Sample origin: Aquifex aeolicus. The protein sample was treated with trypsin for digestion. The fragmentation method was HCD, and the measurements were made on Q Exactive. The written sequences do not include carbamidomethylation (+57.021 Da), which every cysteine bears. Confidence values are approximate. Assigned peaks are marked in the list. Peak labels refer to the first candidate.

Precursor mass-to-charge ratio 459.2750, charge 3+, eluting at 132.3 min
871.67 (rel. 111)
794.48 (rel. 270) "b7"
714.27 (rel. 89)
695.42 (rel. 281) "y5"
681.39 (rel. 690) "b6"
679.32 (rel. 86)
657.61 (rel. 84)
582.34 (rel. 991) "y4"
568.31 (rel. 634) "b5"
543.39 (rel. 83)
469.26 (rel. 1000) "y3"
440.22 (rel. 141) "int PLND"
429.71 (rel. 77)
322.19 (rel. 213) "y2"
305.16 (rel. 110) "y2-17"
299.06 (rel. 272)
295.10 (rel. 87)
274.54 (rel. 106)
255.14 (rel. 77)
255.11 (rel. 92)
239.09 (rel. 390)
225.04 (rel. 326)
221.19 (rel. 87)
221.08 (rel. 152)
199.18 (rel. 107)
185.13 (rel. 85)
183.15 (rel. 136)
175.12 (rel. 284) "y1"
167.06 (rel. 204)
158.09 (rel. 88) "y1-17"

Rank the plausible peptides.
KPLNDLLIFFR
How sure: secure, 99%

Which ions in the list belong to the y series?
y1, y2, y3, y4 and y5.

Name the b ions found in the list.
b5, b6 and b7.

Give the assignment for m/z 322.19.
That's y2 at m/z 322.19, in other words the last 2 residues (FR), charge 1+.